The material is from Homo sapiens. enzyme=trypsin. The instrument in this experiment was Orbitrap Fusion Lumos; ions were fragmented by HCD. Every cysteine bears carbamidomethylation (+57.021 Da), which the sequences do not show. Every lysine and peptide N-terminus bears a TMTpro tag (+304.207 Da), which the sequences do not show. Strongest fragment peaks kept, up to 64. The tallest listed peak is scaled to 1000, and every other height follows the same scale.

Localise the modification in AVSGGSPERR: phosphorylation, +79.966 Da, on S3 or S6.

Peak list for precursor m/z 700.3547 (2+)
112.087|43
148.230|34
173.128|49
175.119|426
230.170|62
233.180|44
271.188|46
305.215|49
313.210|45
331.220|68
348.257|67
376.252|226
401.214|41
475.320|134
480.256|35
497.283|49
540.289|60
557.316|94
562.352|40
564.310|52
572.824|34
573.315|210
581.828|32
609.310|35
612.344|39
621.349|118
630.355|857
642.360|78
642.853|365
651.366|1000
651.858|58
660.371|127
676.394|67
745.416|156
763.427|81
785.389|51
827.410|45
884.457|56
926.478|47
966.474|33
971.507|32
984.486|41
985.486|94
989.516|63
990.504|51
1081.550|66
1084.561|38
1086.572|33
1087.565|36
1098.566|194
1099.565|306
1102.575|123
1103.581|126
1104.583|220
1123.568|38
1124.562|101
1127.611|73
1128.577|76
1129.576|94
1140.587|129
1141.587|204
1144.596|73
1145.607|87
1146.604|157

Ion evidence (b3 at 562.352 and b5 at 676.394) fits S6, not S3. The residue carrying it is S6: AVSGGS(+79.97)PERR.

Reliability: high
Peak identities:
Imm-R-NH3: 112.087
y1: 175.119
whole tag: 305.215
y2-H2O: 313.210
y2: 331.220
a1: 348.257
b1: 376.252
b2: 475.320
y4-NH3: 540.289
y4: 557.316
b3: 562.352
b9-H3PO4++: 564.310
prec-H3PO4++: 651.366
b5: 676.394
b6-H3PO4: 745.416
y8-H3PO4: 827.410
y9-H3PO4: 926.478
b8-H3PO4: 971.507
b9-H3PO4: 1127.611